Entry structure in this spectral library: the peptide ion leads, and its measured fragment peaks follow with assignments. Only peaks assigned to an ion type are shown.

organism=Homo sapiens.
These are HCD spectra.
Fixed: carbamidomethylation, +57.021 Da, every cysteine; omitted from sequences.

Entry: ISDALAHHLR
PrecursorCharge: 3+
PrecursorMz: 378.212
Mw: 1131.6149
mz_values: [110.071,157.133,158.092,159.076,173.128,175.071,175.119,185.128,187.071,201.123,203.066,223.155,251.150,274.103,281.664,288.202,300.156,317.182,359.192,373.724,387.185,408.232,409.243,425.261,466.754,510.271,562.320,633.357,746.441,817.478]
intensity_values: [721,280,74,137,244,121,653,150,135,174,497,109,189,709,396,301,111,300,72,177,88,115,281,615,108,299,695,999,241,149]
assignment: ["imm H","internal AL-CO","y1-NH3","internal DA-CO","a2","internal SD-CO","y1","internal AL","internal DA","b2","internal SD","internal HL-CO","internal HL","internal SDA","y4²⁺","y2","internal DAL","y5²⁺","a4","y6²⁺","b4","y3-NH3","y7²⁺","y3","y8²⁺","y9²⁺","y4","y5","y6","y7"]
Probability correct: 99%

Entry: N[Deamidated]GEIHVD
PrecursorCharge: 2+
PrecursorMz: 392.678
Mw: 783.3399
mz_values: [110.072,134.045,145.061,155.046,159.077,173.056,187.071,209.140,223.156,233.114,237.135,251.151,274.104,276.625,284.087,297.648,302.099,317.645,326.159,350.220,352.162,362.183,370.173,380.195,437.216,465.249,479.261,483.258,524.250,534.233,552.242,594.290,612.303,633.302,651.311,669.322]
intensity_values: [505,244,570,36,256,597,177,167,95,178,333,859,68,93,141,72,207,90,59,393,29,314,995,393,290,64,129,999,64,168,307,391,340,73,143,932]
assignment: ["imm H","y1","a2","b2-H2O","internal GE-CO","b2","internal GE","internal HV-CO","internal IH-CO","y2","internal HV","internal IH","a3","b5²⁺","b3-H2O","y5-H2O²⁺","b3","b6-NH3²⁺","b6²⁺","internal IHV","y3-H2O","internal EIH-H2O","y3","internal EIH","internal GEIH","y4-H2O","internal EIHV","y4","a5","b5-H2O","b5","y5-H2O","y5","b6-H2O","b6","y6"]
Probability correct: 99%

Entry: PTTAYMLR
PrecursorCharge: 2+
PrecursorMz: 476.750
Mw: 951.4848
mz_values: [136.076,158.092,171.113,173.093,175.120,181.098,199.108,245.133,271.177,282.146,288.203,300.155,327.172,336.157,368.694,371.193,402.219,419.246,467.194,565.286,582.307,653.347,736.386,754.393,837.432,855.442]
intensity_values: [31,16,330,10,131,128,179,15,42,116,36,26,13,38,27,10,33,73,12,14,249,335,45,999,56,880]
assignment: ["imm Y","y1-NH3","a2","internal TA","y1","b2-H2O","b2","internal ML","y2-NH3","b3-H2O","y2","b3","y5²⁺","internal TAY","y6-H2O²⁺","b4","y3-NH3","y3","internal TAYM","y4-NH3","y4","y5","y6-H2O","y6","y7-H2O","y7"]
Probability correct: 99%